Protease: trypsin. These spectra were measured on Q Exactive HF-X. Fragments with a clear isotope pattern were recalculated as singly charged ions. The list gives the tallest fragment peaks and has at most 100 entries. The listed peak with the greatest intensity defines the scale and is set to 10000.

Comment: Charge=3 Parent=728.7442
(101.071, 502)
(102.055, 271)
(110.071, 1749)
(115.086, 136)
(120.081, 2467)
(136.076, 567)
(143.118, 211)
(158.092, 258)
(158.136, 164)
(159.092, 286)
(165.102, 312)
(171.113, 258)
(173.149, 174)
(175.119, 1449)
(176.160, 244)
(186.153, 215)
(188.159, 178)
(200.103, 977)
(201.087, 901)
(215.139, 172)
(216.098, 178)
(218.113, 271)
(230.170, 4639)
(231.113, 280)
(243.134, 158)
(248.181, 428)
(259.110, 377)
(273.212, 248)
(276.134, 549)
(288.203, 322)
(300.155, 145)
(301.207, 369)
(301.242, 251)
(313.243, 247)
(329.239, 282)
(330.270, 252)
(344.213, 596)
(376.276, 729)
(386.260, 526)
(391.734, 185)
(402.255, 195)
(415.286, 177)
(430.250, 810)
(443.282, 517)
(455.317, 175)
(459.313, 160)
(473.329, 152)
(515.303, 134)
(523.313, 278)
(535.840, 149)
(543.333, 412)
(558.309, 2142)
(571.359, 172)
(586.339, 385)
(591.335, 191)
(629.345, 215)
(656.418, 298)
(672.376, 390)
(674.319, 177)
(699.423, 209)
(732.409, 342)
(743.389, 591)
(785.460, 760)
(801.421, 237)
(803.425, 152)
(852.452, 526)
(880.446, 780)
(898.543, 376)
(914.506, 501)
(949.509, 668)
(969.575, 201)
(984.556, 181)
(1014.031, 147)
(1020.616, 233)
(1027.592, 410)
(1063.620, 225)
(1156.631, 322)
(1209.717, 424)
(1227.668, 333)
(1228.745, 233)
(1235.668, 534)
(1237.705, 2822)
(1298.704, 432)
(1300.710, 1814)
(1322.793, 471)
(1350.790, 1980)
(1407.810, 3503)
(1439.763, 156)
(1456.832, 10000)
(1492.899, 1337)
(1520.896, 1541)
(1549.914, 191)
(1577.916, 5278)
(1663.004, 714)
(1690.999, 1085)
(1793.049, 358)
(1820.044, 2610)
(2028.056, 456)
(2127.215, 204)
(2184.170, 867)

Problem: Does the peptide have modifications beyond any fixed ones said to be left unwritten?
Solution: Reportable modification: yes; a TMT 6/10/11-plex tag on the N-terminus, deamidation on N3 and a TMT 6/10/11-plex tag on K8.

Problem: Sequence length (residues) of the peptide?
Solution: 17 residues in total.

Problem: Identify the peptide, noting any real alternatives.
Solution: [TMT6plex]-NVN[Deamidated]AGGHK[TMT6plex]LGLGLEFQA (secure)

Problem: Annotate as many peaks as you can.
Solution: y2 (218.11) | b1 (344.21) | b2 (443.28) | b3 (558.31) | b4 (629.35) | b6 (743.39) | b7 (880.45) | b8 (1237.71) | b9 (1350.79) | b10 (1407.81) | b11 (1520.90) | b12 (1577.92) | b13 (1691.00) | b14 (1820.04) | y2-H2O (200.10) | y2-NH3 (201.09) | a2 (415.29) | a7 (852.45) | a8 (1209.72) | a9 (1322.79) | a11 (1492.90) | a12 (1549.91) | a13 (1663.00) | int. GLE (300.16) | Q immonium (101.07) | E immonium (102.06) | H immonium (110.07) | F immonium (120.08) | cleaved tag (230.17)

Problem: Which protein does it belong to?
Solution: Non-selective voltage-gated ion channel VDAC1 (VDAC1, P21796), residues 267 to 283.